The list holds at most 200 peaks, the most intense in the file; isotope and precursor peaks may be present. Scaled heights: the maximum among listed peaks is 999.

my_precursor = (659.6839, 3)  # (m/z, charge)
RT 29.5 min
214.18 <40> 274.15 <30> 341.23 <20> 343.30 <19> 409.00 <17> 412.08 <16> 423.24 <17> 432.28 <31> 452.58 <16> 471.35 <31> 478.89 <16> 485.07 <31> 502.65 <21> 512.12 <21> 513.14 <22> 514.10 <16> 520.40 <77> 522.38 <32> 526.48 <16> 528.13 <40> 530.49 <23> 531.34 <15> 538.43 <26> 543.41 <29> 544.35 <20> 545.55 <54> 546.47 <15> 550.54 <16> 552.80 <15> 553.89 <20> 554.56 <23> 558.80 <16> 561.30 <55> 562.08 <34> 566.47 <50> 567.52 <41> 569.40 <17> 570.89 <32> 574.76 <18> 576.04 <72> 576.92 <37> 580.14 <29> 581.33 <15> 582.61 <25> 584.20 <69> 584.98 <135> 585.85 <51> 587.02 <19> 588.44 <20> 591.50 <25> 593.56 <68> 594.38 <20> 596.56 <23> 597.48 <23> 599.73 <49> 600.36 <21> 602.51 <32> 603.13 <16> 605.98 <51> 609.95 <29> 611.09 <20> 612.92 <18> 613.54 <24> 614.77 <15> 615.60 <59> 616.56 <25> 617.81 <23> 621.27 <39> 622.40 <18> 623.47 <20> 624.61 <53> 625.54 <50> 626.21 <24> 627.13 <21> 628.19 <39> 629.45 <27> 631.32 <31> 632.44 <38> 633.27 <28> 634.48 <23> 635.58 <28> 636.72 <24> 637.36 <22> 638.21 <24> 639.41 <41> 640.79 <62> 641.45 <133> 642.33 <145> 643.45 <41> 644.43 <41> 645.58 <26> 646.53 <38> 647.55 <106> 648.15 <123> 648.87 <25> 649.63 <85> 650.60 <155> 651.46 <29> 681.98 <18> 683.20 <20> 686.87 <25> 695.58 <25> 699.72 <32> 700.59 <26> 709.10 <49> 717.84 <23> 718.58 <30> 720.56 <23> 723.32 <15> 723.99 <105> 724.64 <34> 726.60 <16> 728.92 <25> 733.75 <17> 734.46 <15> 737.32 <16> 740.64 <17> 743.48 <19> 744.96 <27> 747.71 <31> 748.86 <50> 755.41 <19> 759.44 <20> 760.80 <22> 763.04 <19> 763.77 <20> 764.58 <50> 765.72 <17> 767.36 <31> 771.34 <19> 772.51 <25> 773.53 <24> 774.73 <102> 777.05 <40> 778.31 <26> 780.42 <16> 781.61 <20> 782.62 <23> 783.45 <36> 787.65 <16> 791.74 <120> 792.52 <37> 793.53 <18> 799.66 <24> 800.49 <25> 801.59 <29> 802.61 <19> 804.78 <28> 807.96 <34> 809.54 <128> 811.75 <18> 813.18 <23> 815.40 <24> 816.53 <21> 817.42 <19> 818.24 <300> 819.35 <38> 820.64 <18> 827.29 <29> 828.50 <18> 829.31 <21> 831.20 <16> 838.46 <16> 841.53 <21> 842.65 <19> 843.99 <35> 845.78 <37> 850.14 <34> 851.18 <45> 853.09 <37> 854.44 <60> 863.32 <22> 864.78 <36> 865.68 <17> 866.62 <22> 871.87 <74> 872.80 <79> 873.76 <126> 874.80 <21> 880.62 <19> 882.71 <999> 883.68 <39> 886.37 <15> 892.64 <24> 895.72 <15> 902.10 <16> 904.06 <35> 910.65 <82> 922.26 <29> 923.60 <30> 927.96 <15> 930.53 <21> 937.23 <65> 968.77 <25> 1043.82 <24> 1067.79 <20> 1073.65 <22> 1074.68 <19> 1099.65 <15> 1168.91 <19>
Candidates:
1) VAVAANSLKNVTFTEEQR, probability 98%
Mods: none | Formula: C85H141N25O29 | Mass error: -1.4 ppm | Intensity explained: 8% | Backbone bonds with an ion: 6 of 17 | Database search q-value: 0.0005 | Protein: DNA-directed RNA polymerase subunit beta' (rpoC, P37871) | Organism: Bacillus subtilis | Order not fixed by the main ion series: V1-S7, L8-N10, F13-T14, E16-R18
Fragment matches:
584.98 → b_12^2+
809.54 → y_6
774.73 → y_13-H2O^2+
649.63 → b_13-H2O^2+
910.65 → y_7
561.30 → y_4
432.28 → y_3
968.77 → b_10
613.54 → b_7
1067.79 → b_11

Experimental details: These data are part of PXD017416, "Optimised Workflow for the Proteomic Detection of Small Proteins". The sample was prepared from Bacillus subtilis subsp. subtilis str. 168. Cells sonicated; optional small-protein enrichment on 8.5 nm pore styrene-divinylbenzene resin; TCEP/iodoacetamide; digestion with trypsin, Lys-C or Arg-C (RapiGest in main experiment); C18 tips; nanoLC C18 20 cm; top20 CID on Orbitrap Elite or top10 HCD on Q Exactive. The sample: strain: 168 trp+; material: cells (intracellular proteins); extract: Arg-C digest; method: LTQ Orbitrap Elite, CID. Protein digestion was performed with trypsin. Method used for fragmentation: CID. Fragment tolerance: 0.5 m/z.